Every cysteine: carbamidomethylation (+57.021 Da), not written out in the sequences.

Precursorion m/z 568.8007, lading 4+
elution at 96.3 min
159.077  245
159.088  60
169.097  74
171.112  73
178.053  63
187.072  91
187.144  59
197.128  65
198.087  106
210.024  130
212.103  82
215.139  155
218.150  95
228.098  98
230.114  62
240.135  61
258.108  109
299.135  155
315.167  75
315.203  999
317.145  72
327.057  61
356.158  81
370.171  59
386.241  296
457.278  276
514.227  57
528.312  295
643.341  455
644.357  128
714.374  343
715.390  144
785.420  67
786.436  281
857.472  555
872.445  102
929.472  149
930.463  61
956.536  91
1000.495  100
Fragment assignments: [(218.150, "y2 +AK"), (315.203, "y3 +P"), (386.241, "y4 +A"), (457.278, "y5 +A"), (528.312, "y6 +A"), (643.341, "y7 +D"), (714.374, "y8 +A"), (785.420, "y9 +A"), (872.445, "y10 +S"), (929.472, "y11 +G"), (1000.495, "y12 +A"), (215.139, "b2 +IT"), (644.357, "b6"), (715.390, "b7 +A"), (786.436, "b8 +A"), (857.472, "b9 +A"), (956.536, "b10 +V"), (197.128, "b2-H2O"), (187.144, "a2"), (159.077, "int. AS"), (169.097, "int. AP"), (171.112, "int. VA"), (187.072, "int. AD"), (212.103, "int. GTA-H2O"), (230.114, "int. GTA"), (240.135, "int. AAP"), (258.108, "int. AAD"), (315.167, "int. VASG"), (317.145, "int. ASGT")]
First choice: ITSKDVAAAVASGTAGSAADAAAPAK
Match confidence: 99%
Next best: none
Modifications: none
Chemical formula: C95H162N28O36
Precursor mass error: +1.3 ppm
Share of listed intensity explained: 86%
Backbone bonds with an ion: 17 of 25
Source protein: Dihydrolipoamide acetyltransferase component of pyruvate dehydrogenase complex (LtaPh_3627200, A0A640KUM4)
Species: Leishmania tarentolae
Precursor neutral mass: 2271.174 Da

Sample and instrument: The study covers Leishmania tarentolae and Trypanosoma cruzi cruzi. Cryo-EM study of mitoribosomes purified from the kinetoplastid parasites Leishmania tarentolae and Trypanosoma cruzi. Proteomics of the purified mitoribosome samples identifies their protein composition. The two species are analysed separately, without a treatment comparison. Protein cleavage by trypsin. These spectra were measured on Q Exactive.